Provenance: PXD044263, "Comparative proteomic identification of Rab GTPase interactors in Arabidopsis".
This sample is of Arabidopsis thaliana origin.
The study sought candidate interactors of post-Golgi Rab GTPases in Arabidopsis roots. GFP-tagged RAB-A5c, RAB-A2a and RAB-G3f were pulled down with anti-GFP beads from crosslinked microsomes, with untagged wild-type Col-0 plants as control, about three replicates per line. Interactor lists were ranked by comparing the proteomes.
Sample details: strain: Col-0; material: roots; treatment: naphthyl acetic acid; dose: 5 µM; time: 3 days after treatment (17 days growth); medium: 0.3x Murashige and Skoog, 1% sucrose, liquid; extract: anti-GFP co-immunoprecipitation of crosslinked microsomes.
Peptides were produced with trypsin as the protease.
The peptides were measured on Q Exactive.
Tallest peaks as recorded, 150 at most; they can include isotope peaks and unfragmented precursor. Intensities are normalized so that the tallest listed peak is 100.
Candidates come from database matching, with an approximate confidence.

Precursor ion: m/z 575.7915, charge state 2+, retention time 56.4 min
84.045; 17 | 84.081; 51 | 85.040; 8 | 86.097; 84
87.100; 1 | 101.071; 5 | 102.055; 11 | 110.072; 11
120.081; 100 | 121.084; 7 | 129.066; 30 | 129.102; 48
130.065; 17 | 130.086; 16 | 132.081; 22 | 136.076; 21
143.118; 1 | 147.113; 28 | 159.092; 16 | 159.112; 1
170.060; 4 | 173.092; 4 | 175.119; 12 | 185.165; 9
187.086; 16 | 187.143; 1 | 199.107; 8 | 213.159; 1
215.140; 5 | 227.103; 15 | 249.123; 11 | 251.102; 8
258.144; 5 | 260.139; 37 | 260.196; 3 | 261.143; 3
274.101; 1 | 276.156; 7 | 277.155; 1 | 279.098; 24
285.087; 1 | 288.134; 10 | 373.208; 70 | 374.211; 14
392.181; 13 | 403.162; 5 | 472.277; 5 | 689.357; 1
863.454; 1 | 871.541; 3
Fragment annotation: 147.113: y1+; 276.156: y2+; 373.208: y3+; 472.277: y4+; 863.454: y7+; 288.134: b2+; 403.162: b3+; 129.102: y1-H2O+; 130.086: y1-NH3+; 258.144: y2-H2O+; 260.139: a2+; 392.181: internal-DYL; 84.045: imm. E-H2O; 84.081: imm. K-NH3; 86.097: imm. L/I; 102.055: imm. E; 136.076: imm. Y; 159.092: imm. W; 87.100: imm. L/I iso1; 261.143: a2+ iso1; 374.211: y3+ iso1
Leading candidate: TWDYLVPEK - 0.99
Modified residues: none | Molecular formula: C55H79N11O16 | Monoisotopic mass: 1149.5706 Da | Protein match: Phospholipid-transporting ATPase 3 (ALA3, Q9XIE6) | Taxon: Arabidopsis thaliana | Measured neutral mass: 1149.568 Da | Order not shown by the fragments: T1-W2, Y4-L5